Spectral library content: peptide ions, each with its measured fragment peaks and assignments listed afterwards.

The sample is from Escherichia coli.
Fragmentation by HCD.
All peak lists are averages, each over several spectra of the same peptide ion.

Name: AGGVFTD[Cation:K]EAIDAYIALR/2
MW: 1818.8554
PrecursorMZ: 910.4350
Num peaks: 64
90.09 15
101.07 7 a2
110.07 9
120.08 44 imm F
127.09 7
129.10 11
136.08 22 imm Y
137.12 12
141.10 36
155.08 15
155.13 7
157.13 7
158.09 6 a3
159.08 6
169.10 50
169.13 7
171.11 6
173.13 6
175.12 25 y1
183.15 5
186.09 5 b3
197.13 7
198.12 10
201.12 6
211.14 5
213.16 5
214.12 6 int GGV
215.14 6
226.12 100
226.15 8
226.16 6
227.07 6
230.08 6
243.13 7
245.08 6
254.15 12
262.12 5
268.16 11
275.08 6
283.14 5
284.12 5
285.16 6 b4
297.19 52
325.19 65
341.11 11
359.24 6 y3
377.14 5
382.21 7
398.25 10
444.26 5
472.25 10
527.29 7
640.37 8
688.33 7
706.42 49 y6
786.39 15
821.45 11 y7
924.52 5
934.53 9 y8
1005.57 18 y9
1134.61 19 y10
1249.64 14
1350.69 15
1497.76 16
Estimated confidence: near certain, 99%

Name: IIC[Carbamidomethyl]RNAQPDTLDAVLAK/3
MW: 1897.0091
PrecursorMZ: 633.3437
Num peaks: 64
101.07 37 imm Q
110.07 5
114.09 4
115.84 3
120.08 5
129.10 9 y1-H2O
130.09 3 y1-NH3
136.08 16
147.11 6 y1
158.09 12
171.11 8
175.12 8
186.09 14
187.14 3
197.13 4
200.10 4
203.11 5
215.14 6
218.15 4 y2
227.18 4 b2
279.11 4
280.09 6
288.20 9
296.13 4
297.12 10
331.23 5 y3
391.20 3
430.30 3 y4
501.34 6 y5
504.28 7
521.79 8 y10^2+
542.24 3 int PDTLD
550.75 3
576.82 17 y11-H2O^2+
595.27 3
603.81 3
604.31 4
613.28 4 int PDTLDA
616.37 7 y6
617.33 3
619.30 10
648.32 3
660.37 3
677.40 100
677.84 9
678.00 4
678.39 45
678.83 3
694.34 3
700.31 5
712.35 8
729.45 4 y7
782.37 22
825.43 5
830.51 5 y8
854.39 4
895.45 7
900.45 3
945.52 4 y9
996.50 6
997.51 3
1042.58 96 y10
1053.48 4
1153.61 4 y11-NH3
Estimated confidence: near certain, 99%

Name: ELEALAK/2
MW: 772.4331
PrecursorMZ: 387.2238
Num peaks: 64
56.05 13
60.04 4
70.07 18
72.08 28
79.02 11
84.04 20 imm E-H2O
84.08 22 imm K-NH3
86.10 100 imm L/I
101.11 3 imm K
102.05 27 a1
110.07 2
120.08 5
129.07 5
129.10 35 y1-H2O
130.09 18 y1-NH3
136.08 25
136.97 25
141.07 5
143.12 41
147.11 39 y1
154.98 9
155.08 4
157.13 11
158.09 3
171.11 10
175.12 20
180.10 3
183.08 3
185.16 6
187.14 4
197.13 40
200.14 5 y2-H2O
201.09 8
201.12 3 y2-NH3
207.11 16
212.10 4
213.16 3
214.99 24
215.14 14 a2
218.15 29 y2
225.12 10 b2-H2O
226.15 4
230.96 6
235.11 4
244.16 20
245.09 3
247.12 2
248.97 20
260.20 8
266.98 3
269.65 5
271.18 3
287.13 3
296.16 4
308.97 4
331.23 7 y3
354.16 5 b3-H2O
361.24 4
402.27 8 y4
455.26 6
460.31 5
513.30 4 y5-H2O
531.31 5 y5
538.30 3
Estimated confidence: near certain, 99%